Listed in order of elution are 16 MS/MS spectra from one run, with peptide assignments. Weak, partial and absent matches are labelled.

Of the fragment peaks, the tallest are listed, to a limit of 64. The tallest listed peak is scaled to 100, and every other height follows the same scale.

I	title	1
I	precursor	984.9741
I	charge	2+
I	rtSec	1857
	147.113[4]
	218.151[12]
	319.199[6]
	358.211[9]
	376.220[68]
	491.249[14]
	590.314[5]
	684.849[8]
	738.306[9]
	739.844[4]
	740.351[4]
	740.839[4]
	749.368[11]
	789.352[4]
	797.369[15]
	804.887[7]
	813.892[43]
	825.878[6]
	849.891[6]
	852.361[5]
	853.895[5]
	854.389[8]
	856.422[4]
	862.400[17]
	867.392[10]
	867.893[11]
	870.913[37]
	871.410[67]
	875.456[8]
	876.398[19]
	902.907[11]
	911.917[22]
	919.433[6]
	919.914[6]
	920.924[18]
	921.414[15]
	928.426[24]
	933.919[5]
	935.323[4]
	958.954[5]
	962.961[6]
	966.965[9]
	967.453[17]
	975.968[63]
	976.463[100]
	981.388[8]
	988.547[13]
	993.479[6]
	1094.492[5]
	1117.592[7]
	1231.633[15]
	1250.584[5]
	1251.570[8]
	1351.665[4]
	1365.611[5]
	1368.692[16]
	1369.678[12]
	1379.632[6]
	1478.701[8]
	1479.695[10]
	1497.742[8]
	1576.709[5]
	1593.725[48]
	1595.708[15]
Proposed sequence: LN[+0.9840]NEEHNELREVDGTAK
P(correct): 50%
Runners-up: LNN[+0.9840]EEHNELREVDGTAK (50%)
Positional isomers that this scan does not fully resolve.
Species: Homo sapiens; Neutral mass: 1967.934 Da
Ion assignments (first sequence):
ion	m/z
precursor-NH3++	976.463
y4+	376.220
y15++ iso1	871.410
precursor-H2O++	975.968
b13+	1593.725
y14++	813.892
y15++	870.913
y16++	928.426
b16++	911.917
b15++	876.398
y15-NH3++	862.400
y12+	1368.692
y11+	1231.633
b13++	797.369
y5+	491.249
y9+	988.547
y2+	218.151
b15-NH3++	867.893
b16-H2O++	902.907
y13++	749.368
b12+ iso1	1479.695
b15-H2O++	867.392
y4-H2O+	358.211
b6+	738.306
b8+	981.388
y12++	684.849
b12+	1478.701
y13+	1497.742
y8+	875.456
y14-H2O++	804.887
y10+	1117.592
y16-NH3++	919.914
b14++	825.878
y3+	319.199
y16-H2O++	919.433
b11+	1379.632
b13-NH3+	1576.709
y6+	590.314
b7+	852.361
b9+	1094.492
b10+	1250.584
b12++ iso1	740.351
y1+	147.113
y12-NH3+	1351.665
b12++	739.844

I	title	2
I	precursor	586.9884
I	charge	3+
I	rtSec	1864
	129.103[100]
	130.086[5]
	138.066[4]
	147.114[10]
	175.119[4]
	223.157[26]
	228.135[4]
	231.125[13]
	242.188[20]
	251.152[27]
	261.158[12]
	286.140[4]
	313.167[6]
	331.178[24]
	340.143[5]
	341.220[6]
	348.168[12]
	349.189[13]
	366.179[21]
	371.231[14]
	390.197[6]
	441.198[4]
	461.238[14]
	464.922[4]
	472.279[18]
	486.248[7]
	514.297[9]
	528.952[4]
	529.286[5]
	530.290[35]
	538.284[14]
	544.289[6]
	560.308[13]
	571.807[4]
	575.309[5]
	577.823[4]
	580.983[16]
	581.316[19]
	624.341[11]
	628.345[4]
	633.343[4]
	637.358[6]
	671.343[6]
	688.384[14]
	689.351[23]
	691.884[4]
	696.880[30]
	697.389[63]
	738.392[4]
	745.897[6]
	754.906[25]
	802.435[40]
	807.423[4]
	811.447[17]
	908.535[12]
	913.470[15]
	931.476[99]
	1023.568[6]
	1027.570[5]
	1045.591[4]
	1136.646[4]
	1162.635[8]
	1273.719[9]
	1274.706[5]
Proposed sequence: HLDPIRENLGKHW[+15.9949]K
P(correct): 40%
Neutral mass: 1757.943 Da
Ion assignments:
ion	m/z
y1-H2O+	129.103
y11++	697.389
b12-H2O++	696.880
b2+	251.152
a2+	223.157
y12++	754.906
y2-H2O+	331.178
b3+	366.179
precursor-NH3+++	581.316
y13++	811.447
precursor-H2O+++	580.983
y11-H2O++	688.384
y2+	349.189
b3-H2O+	348.168
y1+	147.114
b11+	1273.719
y3+	486.248
y12-H2O++	745.897
b11++	637.358
y1-NH3+	130.086

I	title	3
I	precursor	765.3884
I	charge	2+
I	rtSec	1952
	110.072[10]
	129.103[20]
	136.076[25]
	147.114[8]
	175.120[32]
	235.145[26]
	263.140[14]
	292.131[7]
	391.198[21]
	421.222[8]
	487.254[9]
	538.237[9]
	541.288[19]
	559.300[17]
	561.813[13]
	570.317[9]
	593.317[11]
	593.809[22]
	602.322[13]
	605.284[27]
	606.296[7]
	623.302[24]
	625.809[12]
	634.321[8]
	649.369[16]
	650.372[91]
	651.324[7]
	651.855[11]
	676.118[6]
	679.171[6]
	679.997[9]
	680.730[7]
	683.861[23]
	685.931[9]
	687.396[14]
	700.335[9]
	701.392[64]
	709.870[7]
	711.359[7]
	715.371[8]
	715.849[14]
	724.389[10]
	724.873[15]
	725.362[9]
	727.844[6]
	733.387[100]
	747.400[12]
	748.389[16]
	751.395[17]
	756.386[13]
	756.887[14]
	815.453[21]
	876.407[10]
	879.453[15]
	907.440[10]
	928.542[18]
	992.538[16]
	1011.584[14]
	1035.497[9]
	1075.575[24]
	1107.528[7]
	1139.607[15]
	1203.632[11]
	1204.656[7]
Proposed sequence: VYQM[+15.9949]LQKW[+31.9898]VMR
P(correct): 55%
Runners-up: VYQM[+15.9949]LQKWVM[+31.9898]R (35%)
Positional isomers that this scan does not fully resolve.
Species: Homo sapiens; Neutral mass: 1528.762 Da
Ion assignments (first sequence):
ion	m/z
precursor-CH4SO++	733.387
y1+	175.120
a2+	235.145
imm. Y	136.076
y8-CH4SO+	1075.575
y4+	623.302
b3+	391.198
y5+	751.395
y7+	992.538
y6+	879.453
precursor-H2O++ iso1	756.887
b2+	263.140
y10++	715.849
precursor-H2O++	756.386
y9-CH4SO++	602.322
y9-NH3++	625.809
y9-CH4SO+	1203.632
b4+	538.237
y9++	634.321
b5+	651.324
b8-H2O+	1107.528

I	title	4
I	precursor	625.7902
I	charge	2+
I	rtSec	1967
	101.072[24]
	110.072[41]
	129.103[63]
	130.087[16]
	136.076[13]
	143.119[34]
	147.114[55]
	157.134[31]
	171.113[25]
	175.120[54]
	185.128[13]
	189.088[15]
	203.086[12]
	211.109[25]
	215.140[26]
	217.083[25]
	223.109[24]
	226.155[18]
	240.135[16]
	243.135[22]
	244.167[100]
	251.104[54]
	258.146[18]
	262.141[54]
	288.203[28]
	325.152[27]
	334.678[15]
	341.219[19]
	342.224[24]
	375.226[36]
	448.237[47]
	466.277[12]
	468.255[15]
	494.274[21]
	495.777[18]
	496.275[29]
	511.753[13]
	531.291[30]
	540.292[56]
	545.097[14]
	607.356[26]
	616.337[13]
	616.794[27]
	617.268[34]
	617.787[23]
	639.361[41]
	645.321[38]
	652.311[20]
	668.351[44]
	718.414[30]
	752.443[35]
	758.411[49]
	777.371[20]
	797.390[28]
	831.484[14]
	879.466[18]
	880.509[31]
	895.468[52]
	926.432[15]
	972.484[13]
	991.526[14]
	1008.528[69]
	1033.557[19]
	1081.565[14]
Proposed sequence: LN[-17.0265]NEEHNELR
P(correct): 30%
Runners-up: LNN[-17.0265]EEHNELR (5%)
Positional isomers that this scan does not fully resolve.
Neutral mass: 1249.566 Da
Ion assignments (first sequence):
ion	m/z
y1+	175.120
y5+	668.351
imm. H	110.072
y4+	531.291
y6+	797.390
y2+	288.203
b3+	325.152
precursor-H2O++	616.794
b2+	211.109
y5++	334.678
y7+	926.432

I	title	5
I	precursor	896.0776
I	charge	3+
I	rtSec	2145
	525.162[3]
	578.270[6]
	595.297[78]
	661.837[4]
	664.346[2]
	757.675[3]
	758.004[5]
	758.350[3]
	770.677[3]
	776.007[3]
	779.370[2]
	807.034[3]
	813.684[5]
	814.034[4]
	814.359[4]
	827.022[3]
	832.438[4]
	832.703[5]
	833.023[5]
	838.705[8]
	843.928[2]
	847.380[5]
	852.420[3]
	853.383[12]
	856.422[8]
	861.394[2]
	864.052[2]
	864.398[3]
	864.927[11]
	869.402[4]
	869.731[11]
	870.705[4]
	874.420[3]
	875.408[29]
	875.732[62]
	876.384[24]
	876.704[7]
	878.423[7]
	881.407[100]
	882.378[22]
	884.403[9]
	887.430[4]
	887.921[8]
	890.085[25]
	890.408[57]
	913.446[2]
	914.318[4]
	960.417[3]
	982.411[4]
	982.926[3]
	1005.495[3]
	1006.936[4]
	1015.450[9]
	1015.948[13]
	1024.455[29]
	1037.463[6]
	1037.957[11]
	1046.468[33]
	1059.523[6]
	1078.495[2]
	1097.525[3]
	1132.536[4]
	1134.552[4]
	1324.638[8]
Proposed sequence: RVSHDPFAQQRPYENFQNTEGK, carrying a calcium ion in place of two protons (+37.947 Da) at an undetermined site
P(correct): 40%
Neutral mass: 2685.211 Da
Ion assignments:
ion	m/z
b5+	595.297
precursor-NH3+++	890.408
y17++	1046.468
y17-NH3++	1037.957
b14++	856.422
y17-H2O++	1037.463
b5-NH3+	578.270
b11++	661.837
b15++	913.446

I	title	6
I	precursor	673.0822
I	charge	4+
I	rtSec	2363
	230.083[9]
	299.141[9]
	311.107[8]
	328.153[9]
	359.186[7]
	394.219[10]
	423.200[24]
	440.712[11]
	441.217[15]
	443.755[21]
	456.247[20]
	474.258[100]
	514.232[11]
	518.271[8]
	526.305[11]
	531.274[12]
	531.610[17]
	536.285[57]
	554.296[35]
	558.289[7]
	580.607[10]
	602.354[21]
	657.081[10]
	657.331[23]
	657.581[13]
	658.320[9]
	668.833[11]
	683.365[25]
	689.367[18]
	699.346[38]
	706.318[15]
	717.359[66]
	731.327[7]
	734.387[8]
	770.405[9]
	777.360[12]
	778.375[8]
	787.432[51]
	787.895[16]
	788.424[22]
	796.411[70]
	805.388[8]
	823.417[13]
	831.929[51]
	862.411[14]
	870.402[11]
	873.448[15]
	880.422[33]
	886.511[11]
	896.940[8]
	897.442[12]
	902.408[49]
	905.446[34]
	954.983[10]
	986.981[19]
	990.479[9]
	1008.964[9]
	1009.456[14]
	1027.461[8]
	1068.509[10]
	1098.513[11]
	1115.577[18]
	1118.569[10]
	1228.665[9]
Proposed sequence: KN[-17.0265]GGTLYYM[+15.9949]APEHLNDVNAKPTEK
P(correct): 70%
Neutral mass: 2688.300 Da
Ion assignments:
ion	m/z
y4+	474.258
y14++	796.411
b7+	717.359
b6-H2O+	536.285
y15++	831.929
y7+	787.432
b16++	902.408
b7-H2O+	699.346
b6+	554.296
y16++	905.446
b8+	880.422
y12++	683.365
b5-H2O+	423.200
precursor-CH4SO++++ iso1	657.331
y8++	443.755
y5+	602.354
y4-H2O+	456.247
y17++	986.981
a7+	689.367
y10+	1115.577
y14+++ iso1	531.610
y14-NH3++	787.895
b5+	441.217
y16-CH4SO++	873.448
int PEHLND	706.318
b8-H2O+	862.411
b9-H2O+	1009.456
y15-NH3++	823.417
precursor-CH4SO++++ iso2	657.581
y14+++	531.274
y16-NH3++ iso1	897.442
y8+	886.511
b8++	440.712
b9++	514.232
precursor-NH3++++	668.833
precursor-CH4SO++++	657.081
y18++	1068.509
y7++	394.219
y17-CH4SO++	954.983
b18++	1008.964
y7-NH3+	770.405
int PTE	328.153
y11+	1228.665
y17+++	658.320
b9+	1027.461
y16-NH3++	896.940
b22+++	805.388
int YM[+15.9949]	311.107
b7++	359.186
b13++	731.327
y10++	558.289

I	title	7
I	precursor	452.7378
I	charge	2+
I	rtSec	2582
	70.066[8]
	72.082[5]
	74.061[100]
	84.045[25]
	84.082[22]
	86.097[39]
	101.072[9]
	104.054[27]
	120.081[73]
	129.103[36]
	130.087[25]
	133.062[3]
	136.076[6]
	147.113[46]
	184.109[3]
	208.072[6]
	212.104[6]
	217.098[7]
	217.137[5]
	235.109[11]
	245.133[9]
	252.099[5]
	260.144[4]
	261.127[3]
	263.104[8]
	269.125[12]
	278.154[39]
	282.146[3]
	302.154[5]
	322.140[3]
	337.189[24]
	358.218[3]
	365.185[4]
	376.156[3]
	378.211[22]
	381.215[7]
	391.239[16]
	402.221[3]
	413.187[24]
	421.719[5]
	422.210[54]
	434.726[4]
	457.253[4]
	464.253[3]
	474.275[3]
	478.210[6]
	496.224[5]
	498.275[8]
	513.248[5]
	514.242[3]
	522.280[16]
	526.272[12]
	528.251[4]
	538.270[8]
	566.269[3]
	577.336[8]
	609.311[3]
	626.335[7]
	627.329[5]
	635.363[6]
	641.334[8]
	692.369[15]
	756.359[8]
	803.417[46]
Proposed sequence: TQ[-17.0265]GLMIMK
P(correct): 60%
Neutral mass: 903.461 Da
Ion assignments:
ion	m/z
a1+	74.061
y1+	147.113
y7+	803.417
y2+	278.154
imm. L/I	86.097
y1-H2O+	129.103
imm. M	104.054
y1-NH3+	130.087
int Q[-17.0265]GLM	413.187
imm. K-NH3	84.082
y3+	391.239
y4+	522.280
int LM	245.133
y5+	635.363
b5-H2O+	496.224
int GLM	302.154
int LM-CO	217.137
b3-H2O+	252.099
y2-H2O+	260.144
b4-H2O+	365.185
int LMI	358.218
b6-H2O+	609.311
y2-NH3+	261.127
int Q[-17.0265]GL	282.146

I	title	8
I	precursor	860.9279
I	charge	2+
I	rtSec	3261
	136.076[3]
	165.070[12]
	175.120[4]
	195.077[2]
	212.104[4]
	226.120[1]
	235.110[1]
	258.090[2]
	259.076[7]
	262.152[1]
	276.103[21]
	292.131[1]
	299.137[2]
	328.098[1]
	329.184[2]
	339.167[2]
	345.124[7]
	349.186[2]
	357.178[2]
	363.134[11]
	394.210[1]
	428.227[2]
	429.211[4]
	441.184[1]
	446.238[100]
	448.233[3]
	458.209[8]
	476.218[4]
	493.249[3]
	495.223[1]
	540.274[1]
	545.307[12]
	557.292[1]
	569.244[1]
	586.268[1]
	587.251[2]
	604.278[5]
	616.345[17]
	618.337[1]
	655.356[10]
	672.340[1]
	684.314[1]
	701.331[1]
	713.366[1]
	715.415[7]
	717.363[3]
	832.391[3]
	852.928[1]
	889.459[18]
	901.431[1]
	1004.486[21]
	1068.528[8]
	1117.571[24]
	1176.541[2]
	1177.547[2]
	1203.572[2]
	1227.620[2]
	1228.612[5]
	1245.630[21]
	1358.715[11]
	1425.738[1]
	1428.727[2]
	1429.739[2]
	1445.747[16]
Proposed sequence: M[+15.9949]QSLQLDC[+71.0371]VAVPSSR
P(correct): 90%
Modified residues: oxidation on M1 and propionamide on C8; Calculated mass: 1719.8284 Da; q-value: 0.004; Species: Homo sapiens; Neutral mass: 1719.841 Da
Ion assignments:
ion	m/z
y4+	446.238
y10+	1117.571
y9+	1004.486
y11+	1245.630
b2+	276.103
y8+	889.459
y6+	616.345
y13+	1445.747
y5+	545.307
y12+	1358.715
b3+	363.134
b4-H2O+	458.209
b3-H2O+	345.124
y7+	715.415
b2-NH3+	259.076
y11-NH3+	1228.612
b5+	604.278
y4-NH3+	429.211
y1+	175.120
b2-CH4SO+	212.104
b4+	476.218
b6+	717.363
b7+	832.391
y11-H2O+	1227.620
b3-CH4SO+	299.137
y4-H2O+	428.227
y3+	349.186
int QSL	329.184
b10+ iso1	1177.547
b10+	1176.541
y13-NH3+ iso1	1429.739
int QLD	357.178
b2-H2O+	258.090
y13-NH3+	1428.727
b5-NH3+	587.251
b5-H2O+	586.268
y2+	262.152

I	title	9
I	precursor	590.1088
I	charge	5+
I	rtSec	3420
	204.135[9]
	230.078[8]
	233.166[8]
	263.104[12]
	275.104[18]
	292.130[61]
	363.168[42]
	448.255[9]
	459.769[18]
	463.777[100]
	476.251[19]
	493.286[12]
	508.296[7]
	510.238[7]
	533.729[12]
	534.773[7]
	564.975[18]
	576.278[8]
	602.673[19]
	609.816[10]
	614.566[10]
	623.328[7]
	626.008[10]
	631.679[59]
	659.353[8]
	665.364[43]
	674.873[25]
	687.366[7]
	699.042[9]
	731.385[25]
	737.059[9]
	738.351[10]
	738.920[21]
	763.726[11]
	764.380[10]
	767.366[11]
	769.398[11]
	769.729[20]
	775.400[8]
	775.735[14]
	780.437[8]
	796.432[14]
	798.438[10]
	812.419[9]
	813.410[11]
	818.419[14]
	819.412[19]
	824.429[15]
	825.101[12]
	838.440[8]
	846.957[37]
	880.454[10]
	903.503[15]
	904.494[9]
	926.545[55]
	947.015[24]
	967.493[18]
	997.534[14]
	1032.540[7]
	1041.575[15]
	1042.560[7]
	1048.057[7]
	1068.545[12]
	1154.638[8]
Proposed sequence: YQAIFDNTTSLTDKH[+57.0215]LDPIRENLGK
P(correct): 70%
Neutral mass: 2945.508 Da
Ion assignments:
ion	m/z
y8++	463.777
b2+	292.130
y16+++	631.679
y8+	926.545
y17+++	665.364
b3+	363.168
y14++	846.957
y11++	674.873
y16++	947.015
y12++	738.920
y15+++	602.673
b4+	476.251
y14+++	564.975
b2-NH3+	275.104
y9+	1041.575
y21+++	824.429
y15++	903.503
y17++	997.534
y13++	796.432
y20+++ iso1	775.735
int FD	263.104
b6+	738.351
y2+	204.135
y18+++	699.042
a4+	448.255
y19+++	737.059
y20+++	775.400
y14-NH3++	838.440
int DN	230.078
y18++	1048.057
b5+	623.328

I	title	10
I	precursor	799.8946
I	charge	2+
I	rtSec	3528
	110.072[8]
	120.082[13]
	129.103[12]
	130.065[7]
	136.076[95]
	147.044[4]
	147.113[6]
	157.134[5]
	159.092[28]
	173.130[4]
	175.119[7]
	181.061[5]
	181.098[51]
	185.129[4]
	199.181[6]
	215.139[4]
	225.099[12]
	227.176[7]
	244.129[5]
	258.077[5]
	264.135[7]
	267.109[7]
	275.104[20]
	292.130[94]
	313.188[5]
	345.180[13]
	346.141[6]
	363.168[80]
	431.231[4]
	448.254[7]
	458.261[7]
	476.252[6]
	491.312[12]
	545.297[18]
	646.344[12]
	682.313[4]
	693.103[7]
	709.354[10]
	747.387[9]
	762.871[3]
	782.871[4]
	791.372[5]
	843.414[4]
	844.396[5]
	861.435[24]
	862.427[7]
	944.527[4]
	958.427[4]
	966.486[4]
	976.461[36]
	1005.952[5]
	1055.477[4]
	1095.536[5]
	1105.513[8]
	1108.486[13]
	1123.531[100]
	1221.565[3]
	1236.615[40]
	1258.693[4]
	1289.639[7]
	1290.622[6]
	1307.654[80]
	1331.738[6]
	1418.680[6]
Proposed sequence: YQAIFDNTTSLTD[-18.0106]K
P(correct): 75%
Runners-up: YQAIFDNTTSLT[-18.0106]DK (15%)
Positional isomers that this scan does not fully resolve.
Species: Homo sapiens; Neutral mass: 1597.775 Da
Ion assignments (first sequence):
ion	m/z
y10+	1123.531
imm. Y	136.076
b2+	292.130
y12+	1307.654
b3+	363.168
y11+	1236.615
y9+	976.461
y8+	861.435
b2-NH3+	275.104
y5+	545.297
imm. F	120.082
y3+	345.180
y1-H2O+	129.103
y6+	646.344
y13-H2O++	709.354
y7+	747.387
y10-H2O+	1105.513
a4+	448.254
y12-H2O+	1289.639
a2+	264.135
y4+	458.261
b3-NH3+	346.141
y1+	147.113
y12-NH3+	1290.622
b4+	476.252
y13-NH3+	1418.680
y2+	244.129
int AI-CO	157.134
precursor-NH3++	791.372
int QAI	313.188
int AI	185.129
int LT	215.139

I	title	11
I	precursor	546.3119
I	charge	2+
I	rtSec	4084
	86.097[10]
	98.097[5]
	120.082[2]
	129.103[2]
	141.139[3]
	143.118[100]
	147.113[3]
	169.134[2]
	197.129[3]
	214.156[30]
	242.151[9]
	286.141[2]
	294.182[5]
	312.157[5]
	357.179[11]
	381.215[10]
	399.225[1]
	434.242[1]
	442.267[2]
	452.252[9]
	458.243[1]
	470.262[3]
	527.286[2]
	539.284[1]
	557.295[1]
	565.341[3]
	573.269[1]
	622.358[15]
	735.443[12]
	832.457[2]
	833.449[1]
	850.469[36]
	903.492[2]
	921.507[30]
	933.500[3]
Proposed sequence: [+57.0215]-IADLGLASFK
P(correct): 60%
Neutral mass: 1090.609 Da
Ion assignments:
ion	m/z
a1+	143.118
y8+	850.469
a2+	214.156
y9+	921.507
y6+	622.358
y7+	735.443
b3+	357.179
imm. L/I	86.097
y3+	381.215
b2+	242.151
y4+	452.252
y2+	294.182
y1+	147.113
b4+	470.262
y5+	565.341
int DLG	286.141
y8-H2O+	832.457
y9-H2O+	903.492
y1-H2O+	129.103
imm. F	120.082
a4+	442.267
b5+	527.286
y8-NH3+	833.449
int DLGL	399.225
y4-H2O+	434.242

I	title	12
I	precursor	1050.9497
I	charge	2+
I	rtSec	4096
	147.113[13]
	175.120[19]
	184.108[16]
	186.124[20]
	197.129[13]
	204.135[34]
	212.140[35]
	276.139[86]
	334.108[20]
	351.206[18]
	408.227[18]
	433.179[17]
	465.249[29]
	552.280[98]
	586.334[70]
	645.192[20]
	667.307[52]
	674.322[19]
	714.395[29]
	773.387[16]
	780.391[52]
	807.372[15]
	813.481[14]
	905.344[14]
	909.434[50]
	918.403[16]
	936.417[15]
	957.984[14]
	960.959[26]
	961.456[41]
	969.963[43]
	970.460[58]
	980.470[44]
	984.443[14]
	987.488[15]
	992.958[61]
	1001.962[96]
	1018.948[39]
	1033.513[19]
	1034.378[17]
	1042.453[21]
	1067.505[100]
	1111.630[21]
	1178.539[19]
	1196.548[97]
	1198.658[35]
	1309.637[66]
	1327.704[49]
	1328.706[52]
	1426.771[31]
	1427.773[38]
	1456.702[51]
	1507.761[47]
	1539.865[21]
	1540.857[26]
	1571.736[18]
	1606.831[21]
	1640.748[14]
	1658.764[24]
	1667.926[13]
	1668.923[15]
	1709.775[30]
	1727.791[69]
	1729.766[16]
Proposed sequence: M[+15.9949]KS[+79.9663]SDFLESAELDSGGFGK
P(correct): 90%
Runners-up: M[+15.9949]KSS[+79.9663]DFLESAELDSGGFGK (10%)
Positional isomers that this scan does not fully resolve.
Modified residues: oxidation on M1 and phosphorylation on S3; Calculated mass: 2099.8759 Da; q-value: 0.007; Species: Homo sapiens; Neutral mass: 2099.885 Da
Ion assignments (first sequence):
ion	m/z
y11+	1067.505
y6+	552.280
y12+	1196.548
precursor-H3PO4++	1001.962
b2+	276.139
y17-H3PO4+	1727.791
y13+	1309.637
y7+	667.307
y8+	780.391
y14+	1456.702
y9+	909.434
y10+	980.470
precursor-CH4SO++	1018.948
b2-CH4SO+	212.140
y2+	204.135
y5+	465.249
y16+	1658.764
b5+	645.192
y2-H2O+	186.124
y12-H2O+	1178.539
y3+	351.206
y4+	408.227
y15+	1571.736
b8-H3PO4+	936.417
b7-H3PO4+	807.372
b7+	905.344
y16-H2O+	1640.748
y1+	147.113

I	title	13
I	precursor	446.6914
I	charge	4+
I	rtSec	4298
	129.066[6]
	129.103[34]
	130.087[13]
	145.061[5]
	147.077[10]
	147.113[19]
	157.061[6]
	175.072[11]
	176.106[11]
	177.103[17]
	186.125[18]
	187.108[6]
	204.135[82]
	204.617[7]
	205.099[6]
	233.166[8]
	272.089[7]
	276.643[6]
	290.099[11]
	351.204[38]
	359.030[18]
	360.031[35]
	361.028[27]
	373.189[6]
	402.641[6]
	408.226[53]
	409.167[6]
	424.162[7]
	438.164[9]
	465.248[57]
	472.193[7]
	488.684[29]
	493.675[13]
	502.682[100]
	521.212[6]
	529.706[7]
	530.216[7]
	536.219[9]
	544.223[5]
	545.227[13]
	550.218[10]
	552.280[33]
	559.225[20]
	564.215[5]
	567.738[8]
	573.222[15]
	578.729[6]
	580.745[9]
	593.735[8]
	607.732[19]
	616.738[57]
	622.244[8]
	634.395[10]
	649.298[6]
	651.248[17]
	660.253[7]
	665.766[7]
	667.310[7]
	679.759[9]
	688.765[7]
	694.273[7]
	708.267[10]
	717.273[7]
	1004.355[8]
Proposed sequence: SSDFLESAELDSGGFGK with a calcium ion in place of two protons (+37.947 Da) (unlocalised)
P(correct): 90%
Species: Homo sapiens; Neutral mass: 1782.736 Da
Ion assignments:
ion	m/z
y2+	204.135
y5+	465.248
y4+	408.226
y3+	351.204
y1-H2O+	129.103
y6+	552.280
y1+	147.113
y2-H2O+	186.125
y1-NH3+	130.087
b2+	175.072
b3+	290.099
y3++	176.106
a2+	147.077
b9+	1004.355
y7+	667.310
y4++	204.617
b3-H2O+	272.089
y7-H2O+	649.298
b2-H2O+	157.061
y6++	276.643
y2-NH3+	187.108

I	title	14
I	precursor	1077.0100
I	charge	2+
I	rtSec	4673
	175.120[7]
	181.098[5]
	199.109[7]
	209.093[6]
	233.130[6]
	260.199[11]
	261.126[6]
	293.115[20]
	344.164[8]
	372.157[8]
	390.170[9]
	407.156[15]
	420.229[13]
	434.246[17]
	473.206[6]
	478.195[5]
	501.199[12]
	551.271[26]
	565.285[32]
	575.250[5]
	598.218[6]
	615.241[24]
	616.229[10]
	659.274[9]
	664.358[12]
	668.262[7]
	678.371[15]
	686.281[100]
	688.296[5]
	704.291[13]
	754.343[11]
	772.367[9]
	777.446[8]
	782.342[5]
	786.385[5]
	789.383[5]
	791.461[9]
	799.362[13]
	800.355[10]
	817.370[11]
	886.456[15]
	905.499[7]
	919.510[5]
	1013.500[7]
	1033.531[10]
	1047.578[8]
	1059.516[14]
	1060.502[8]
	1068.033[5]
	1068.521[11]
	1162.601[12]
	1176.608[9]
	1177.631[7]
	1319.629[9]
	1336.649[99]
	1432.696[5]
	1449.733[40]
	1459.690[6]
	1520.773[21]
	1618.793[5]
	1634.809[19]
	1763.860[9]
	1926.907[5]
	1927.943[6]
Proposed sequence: EPYENAIC[+57.0215]EQQLIMC[+71.0371]IK
P(correct): 90%
Modified residues: carbamidomethylation on C8 and propionamide on C15; Calculated mass: 2152.0003 Da; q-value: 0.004; Species: Homo sapiens; Neutral mass: 2152.005 Da
Ion assignments:
ion	m/z
b6-H2O+	686.281
y10+	1336.649
y11+	1449.733
y4+	565.285
b5-H2O+	615.241
y12+	1520.773
int YE	293.115
y13+	1634.809
y3+	434.246
int YEN	407.156
y5+	678.371
b7-H2O+	799.362
b6+	704.291
b4-H2O+	501.199
y2+	260.199
b7+	817.370
b7-NH3+	800.355
b5-NH3+	616.229
y9+	1176.608
y6+	791.461
y10-NH3+	1319.629
b3+	390.170
y14+	1763.860
y8+	1047.578
b3-H2O+	372.157
a2+	199.109
b2-H2O+	209.093
int PY	261.126
int PY-CO	233.130
y7+	919.510
a7+	789.383
y11-NH3+	1432.696
int YENA	478.195
int PYENA	575.250
y15+	1926.907

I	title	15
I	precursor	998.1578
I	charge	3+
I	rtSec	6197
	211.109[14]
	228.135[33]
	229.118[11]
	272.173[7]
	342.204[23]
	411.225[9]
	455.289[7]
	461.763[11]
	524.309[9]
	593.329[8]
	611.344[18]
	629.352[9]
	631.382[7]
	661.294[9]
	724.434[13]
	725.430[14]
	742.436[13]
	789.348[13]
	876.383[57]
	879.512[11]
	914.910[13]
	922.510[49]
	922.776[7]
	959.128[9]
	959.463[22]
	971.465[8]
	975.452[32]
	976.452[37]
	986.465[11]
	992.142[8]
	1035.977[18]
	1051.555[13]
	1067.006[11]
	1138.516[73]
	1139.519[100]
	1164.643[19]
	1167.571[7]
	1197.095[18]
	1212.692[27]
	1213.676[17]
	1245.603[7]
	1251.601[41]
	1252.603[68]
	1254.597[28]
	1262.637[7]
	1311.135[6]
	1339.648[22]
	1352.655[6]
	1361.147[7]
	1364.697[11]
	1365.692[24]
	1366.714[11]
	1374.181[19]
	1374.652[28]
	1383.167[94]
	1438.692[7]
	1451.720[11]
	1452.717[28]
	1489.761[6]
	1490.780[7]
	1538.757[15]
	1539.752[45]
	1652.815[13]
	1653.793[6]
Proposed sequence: VQSGLDLFSMLLEQNDLEPGHTELLR with a calcium ion in place of two protons (+37.947 Da) (unlocalised)
P(correct): 40%
Neutral mass: 2991.452 Da
Ion assignments:
ion	m/z
y24++	1383.167
y8+	922.510
b2+	228.135
y24-NH3++	1374.652
y21++	1254.597
int LDL	342.204
y23++	1339.648
y10+	1164.643
y24-H2O++	1374.181
y20++	1197.095
b2-NH3+	211.109
y9+	1051.555
y18++	1067.006
y8++	461.763
precursor-H2O+++	992.142
y5+	631.382
y11-NH3+	1262.637
y21-H2O++	1245.603
y25-NH3++	1438.692
y22++	1311.135

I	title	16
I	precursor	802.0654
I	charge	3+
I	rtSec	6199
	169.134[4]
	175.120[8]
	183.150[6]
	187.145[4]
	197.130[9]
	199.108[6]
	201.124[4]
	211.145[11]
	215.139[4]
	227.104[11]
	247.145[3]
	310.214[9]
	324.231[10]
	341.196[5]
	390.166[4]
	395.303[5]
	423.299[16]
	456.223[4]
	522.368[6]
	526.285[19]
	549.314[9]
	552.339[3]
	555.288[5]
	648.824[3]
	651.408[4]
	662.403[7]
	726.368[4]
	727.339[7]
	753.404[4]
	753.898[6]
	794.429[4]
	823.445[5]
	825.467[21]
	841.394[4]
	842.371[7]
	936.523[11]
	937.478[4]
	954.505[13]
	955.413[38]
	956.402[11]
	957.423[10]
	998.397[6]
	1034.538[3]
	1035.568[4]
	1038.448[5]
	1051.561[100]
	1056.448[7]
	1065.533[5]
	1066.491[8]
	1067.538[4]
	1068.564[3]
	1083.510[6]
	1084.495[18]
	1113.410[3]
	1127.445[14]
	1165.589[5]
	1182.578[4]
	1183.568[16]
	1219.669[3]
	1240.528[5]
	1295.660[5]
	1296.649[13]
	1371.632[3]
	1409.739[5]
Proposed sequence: not identified
Neutral mass: 2403.174 Da

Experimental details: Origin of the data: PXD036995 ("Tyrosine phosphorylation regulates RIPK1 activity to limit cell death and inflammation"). The sample comes from Homo sapiens. Conditions of this sample: strain: HEK293T; material: cells; genotype: overexpression of Flag-tagged human RIPK1; treatment: anti-Flag pull-down of Flag-RIPK1; extract: anti-Flag immunoprecipitate, in-gel tryptic digest. The protein sample was treated with trypsin for digestion. The measurements used Orbitrap Fusion as the mass spectrometer and HCD for fragmentation.